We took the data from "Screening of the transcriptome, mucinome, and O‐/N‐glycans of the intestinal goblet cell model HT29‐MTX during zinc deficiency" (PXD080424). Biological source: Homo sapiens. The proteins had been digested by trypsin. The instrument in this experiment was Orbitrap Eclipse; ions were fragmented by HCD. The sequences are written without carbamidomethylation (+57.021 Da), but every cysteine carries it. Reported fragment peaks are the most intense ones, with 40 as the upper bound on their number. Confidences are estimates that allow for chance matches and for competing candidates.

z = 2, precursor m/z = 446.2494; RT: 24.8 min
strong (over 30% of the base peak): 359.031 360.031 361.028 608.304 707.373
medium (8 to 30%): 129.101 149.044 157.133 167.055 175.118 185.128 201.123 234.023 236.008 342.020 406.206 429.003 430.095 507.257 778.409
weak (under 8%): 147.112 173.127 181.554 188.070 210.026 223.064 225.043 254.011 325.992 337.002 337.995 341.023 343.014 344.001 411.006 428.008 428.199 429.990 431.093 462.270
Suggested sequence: LAVTTSGSR
Posterior probability: 99%
Calculated mass: 890.4821 Da
Error: +2.4 ppm
Cleavages seen: 6 of 8
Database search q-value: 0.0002
Species: Bos taurus
Order not shown by the fragments: S6-S8
Identified fragments:
- 157.13: a(2)
- 175.12: y(1)
- 185.13: b(2)
- 406.21: y(4)
- 507.26: y(5)
- 608.30: y(6)
- 707.37: y(7)
- 778.41: y(8)